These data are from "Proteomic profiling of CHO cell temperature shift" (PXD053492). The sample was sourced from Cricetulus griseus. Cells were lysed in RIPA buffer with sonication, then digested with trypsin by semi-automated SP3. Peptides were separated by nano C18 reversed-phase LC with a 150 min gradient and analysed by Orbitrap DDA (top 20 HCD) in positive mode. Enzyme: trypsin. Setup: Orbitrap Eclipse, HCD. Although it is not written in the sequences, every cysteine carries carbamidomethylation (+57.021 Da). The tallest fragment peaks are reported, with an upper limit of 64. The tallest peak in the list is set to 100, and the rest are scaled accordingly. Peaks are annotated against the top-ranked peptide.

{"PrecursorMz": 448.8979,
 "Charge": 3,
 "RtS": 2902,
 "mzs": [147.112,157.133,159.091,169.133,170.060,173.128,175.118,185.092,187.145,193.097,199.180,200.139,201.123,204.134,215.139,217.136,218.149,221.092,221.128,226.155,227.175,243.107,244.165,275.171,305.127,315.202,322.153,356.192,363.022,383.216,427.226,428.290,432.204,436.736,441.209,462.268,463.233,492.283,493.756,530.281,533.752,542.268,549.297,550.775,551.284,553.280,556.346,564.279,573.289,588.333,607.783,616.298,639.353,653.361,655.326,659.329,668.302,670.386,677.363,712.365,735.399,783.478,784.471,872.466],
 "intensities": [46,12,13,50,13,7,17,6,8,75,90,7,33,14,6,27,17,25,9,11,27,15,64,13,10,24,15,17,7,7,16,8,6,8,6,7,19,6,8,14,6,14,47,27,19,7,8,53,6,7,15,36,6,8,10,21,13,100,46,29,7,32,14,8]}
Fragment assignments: 147.112 y1 | 218.149 y2 | 735.399 y6 | 872.466 y7 | 436.736 y7 2+ | 493.756 y8 2+ | 550.775 y9 2+ | 616.298 y10 2+ | 200.139 y2-H2O | 201.123 y2-NH3 | 542.268 y9-NH3 2+ | 607.783 y10-NH3 2+ | 217.136 a2
ID: LMNNHQFELAK, 0.90
Modifications: none | Chemical formula: C59H93N17O17S | Monoisotopic mass: 1343.6656 Da | Bond coverage: 7 of 10 | Protein's organism: Cricetulus griseus | Residues the ladder does not order: Q6-L9
Likely interfering peptide: TKDDIIEFAHR (3+, m/z 448.90): 175.118 y1 | 383.216 y3 | 530.281 y4 | 573.289 b5 | 659.329 y5